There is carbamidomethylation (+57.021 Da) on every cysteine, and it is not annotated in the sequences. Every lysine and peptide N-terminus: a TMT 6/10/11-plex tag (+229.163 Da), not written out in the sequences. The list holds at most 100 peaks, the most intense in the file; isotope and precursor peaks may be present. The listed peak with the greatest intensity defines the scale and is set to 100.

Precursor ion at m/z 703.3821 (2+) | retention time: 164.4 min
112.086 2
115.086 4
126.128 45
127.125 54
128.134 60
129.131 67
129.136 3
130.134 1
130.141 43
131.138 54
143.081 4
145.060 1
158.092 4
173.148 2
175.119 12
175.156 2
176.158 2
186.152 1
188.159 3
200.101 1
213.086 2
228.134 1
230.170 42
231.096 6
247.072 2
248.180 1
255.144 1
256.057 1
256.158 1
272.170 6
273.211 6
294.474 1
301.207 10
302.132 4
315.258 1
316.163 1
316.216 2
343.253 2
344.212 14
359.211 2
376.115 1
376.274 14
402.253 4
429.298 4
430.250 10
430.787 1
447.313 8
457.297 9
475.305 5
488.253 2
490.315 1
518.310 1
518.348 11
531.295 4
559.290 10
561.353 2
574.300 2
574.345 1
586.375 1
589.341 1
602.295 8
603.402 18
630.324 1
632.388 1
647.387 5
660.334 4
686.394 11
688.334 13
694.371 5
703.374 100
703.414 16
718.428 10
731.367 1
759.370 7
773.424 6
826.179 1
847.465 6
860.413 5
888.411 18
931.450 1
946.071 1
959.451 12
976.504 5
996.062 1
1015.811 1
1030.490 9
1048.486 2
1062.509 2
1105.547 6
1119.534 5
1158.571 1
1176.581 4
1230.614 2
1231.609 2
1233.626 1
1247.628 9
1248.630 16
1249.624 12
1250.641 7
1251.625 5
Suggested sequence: AEEEAEAAK 99%
PTMs: only the fixed ones
Elemental formula: C54[13C]8H102N12[15N]2O22
Calculated monoisotopic mass: 1404.7502 Da
Matched intensity: 62%
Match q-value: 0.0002
Protein match: Uncharacterized protein (CHLRE_11g482001v5, A0A2K3D8S7)
Measured neutral mass: 1404.750 Da
Residues whose order the peaks leave open: none
Ion assignments: y1 +K = 376.274, y2 +A = 447.313, y3 +A = 518.348, y4 +E = 647.387, y5 +A = 718.428, y6 +E = 847.465, y7 +E = 976.504, y8 +E = 1105.547, b1 +A = 301.207, b2 +E = 430.250, b3 +E = 559.290, b4 +E = 688.334, b5 +A = 759.370, b6 +E = 888.411, b7 +A = 959.451, b8 +A = 1030.490, y2-H2O = 429.298, a1 = 273.211, a2 = 402.253, a3 = 531.295, a4 = 660.334, a6 = 860.413, a7 = 931.450, prec-H2O++ = 694.371, cleaved tag = 230.170, reporter ion = 126.128, reporter ion = 127.125, reporter ion = 128.134, reporter ion = 129.131, reporter ion = 129.136, reporter ion = 130.134, reporter ion = 130.141, reporter ion = 131.138

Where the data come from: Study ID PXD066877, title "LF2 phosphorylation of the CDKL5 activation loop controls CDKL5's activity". Species: Chlamydomonas reinhardtii. Sample details: method: TMT 6-plex, Q Exactive Plus. The digesting enzyme was trypsin. These are HCD spectra.